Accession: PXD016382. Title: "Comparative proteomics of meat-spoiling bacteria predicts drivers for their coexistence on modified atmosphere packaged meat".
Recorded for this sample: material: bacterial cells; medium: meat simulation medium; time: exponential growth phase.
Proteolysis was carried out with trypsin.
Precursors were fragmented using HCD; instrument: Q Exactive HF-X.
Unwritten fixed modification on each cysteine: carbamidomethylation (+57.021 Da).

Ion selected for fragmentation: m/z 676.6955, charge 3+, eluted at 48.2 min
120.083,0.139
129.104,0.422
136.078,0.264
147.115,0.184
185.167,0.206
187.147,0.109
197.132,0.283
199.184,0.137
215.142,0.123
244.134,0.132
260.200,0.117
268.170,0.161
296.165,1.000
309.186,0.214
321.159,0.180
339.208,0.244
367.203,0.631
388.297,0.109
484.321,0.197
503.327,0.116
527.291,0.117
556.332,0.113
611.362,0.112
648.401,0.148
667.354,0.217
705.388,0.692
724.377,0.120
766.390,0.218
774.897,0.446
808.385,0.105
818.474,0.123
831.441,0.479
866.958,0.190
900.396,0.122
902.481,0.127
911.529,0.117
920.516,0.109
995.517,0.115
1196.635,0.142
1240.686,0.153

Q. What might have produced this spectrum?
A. [-17.0265]-QIAALTNHYNTISDDKLK [very strong]

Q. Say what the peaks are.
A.
- y(1)-H2O, 129.104
- Imm-Y, 136.078
- y(1), 147.115
- LT-CO internal, 187.147
- a(2), 197.132
- LT internal, 215.142
- DK internal, 244.134
- y(2), 260.200
- a(3), 268.170
- b(3), 296.165
- a(4), 339.208
- b(4), 367.203
- y(3), 388.297
- y(4), 503.327
- y(11)(2+), 667.354
- y(6), 705.388
- y(12)(2+), 724.377
- y(13)-NH3(2+), 766.390
- y(13)(2+), 774.897
- y(7), 818.474
- y(14)(2+), 831.441
- y(15)(2+), 866.958
- y(16)(2+), 902.481
- b(9), 995.517
- y(10), 1196.635

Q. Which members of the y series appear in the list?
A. y1, y2, y3, y4, y6, y7, y10, y11, y12, y13, y14, y15 and y16.

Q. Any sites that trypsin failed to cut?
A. Yes, 1; the enzyme did not cut after K16.